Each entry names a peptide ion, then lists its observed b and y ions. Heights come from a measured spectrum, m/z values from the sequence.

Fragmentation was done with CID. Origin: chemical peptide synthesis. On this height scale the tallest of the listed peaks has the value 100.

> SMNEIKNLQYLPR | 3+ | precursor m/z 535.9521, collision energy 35
175.119; 1 "y(1)"
193.132; 1 "y(3)²⁺"
219.080; 6 "b(2)"
272.172; 5 "y(2)"
274.663; 2 "y(4)²⁺"
333.123; 1 "b(3)"
338.692; 2 "y(5)²⁺"
352.176; 1 "b(6)²⁺"
385.256; 8 "y(3)"
395.235; 2 "y(6)²⁺"
409.197; 1 "b(7)²⁺"
452.256; 5 "y(7)²⁺"
462.165; 7 "b(4)"
465.739; 8 "b(8)²⁺"
516.303; 11 "y(8)²⁺"
529.769; 4 "b(9)²⁺"
548.319; 33 "y(4)"
572.846; 15 "y(9)²⁺"
575.249; 4 "b(5)"
611.300; 4 "b(10)²⁺"
637.367; 12 "y(10)²⁺"
667.842; 2 "b(11)²⁺"
676.378; 9 "y(5)"
694.388; 100 "y(11)²⁺"
703.344; 2 "b(6)"
716.369; 1 "b(12)²⁺"
759.909; 1 "y(12)²⁺"
789.462; 1 "y(6)"
817.387; 3 "b(7)"
903.505; 1 "y(7)"
930.471; 5 "b(8)"
1031.600; 1 "y(8)"
1058.530; 1 "b(9)"
1221.593; 1 "b(10)"

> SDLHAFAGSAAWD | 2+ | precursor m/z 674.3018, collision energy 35
203.066; 1 "b(2)"
316.150; 1 "b(3)"
320.124; 15 "y(2)"
336.161; 1 "b(6)²⁺"
391.161; 7 "y(3)"
400.190; 1 "b(8)²⁺"
453.209; 2 "b(4)"
462.198; 4 "y(4)"
514.743; 7 "b(11)²⁺"
524.246; 4 "b(5)"
549.230; 3 "y(5)"
606.252; 7 "y(6)"
607.783; 100 "b(12)²⁺"
677.289; 1 "y(7)"
742.352; 9 "b(7)"
799.373; 4 "b(8)"
824.357; 2 "y(8)"
886.405; 6 "b(9)"
895.394; 3 "y(9)"
957.442; 12 "b(10)"
1028.480; 51 "b(11)"
1032.453; 1 "y(10)"
1214.559; 1 "b(12)"
1260.564; 1 "y(12)"

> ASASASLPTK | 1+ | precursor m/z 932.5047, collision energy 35
317.146; 1 "b(4)"
345.213; 100 "y(3)"
388.183; 1 "b(5)"
458.297; 20 "y(4)"
475.215; 3 "b(6)"
545.329; 21 "y(5)"
588.299; 11 "b(7)"
616.366; 9 "y(6)"
685.352; 4 "b(8)"
703.398; 16 "y(7)"
774.436; 11 "y(8)"
786.399; 3 "b(9)"
861.468; 2 "y(9)"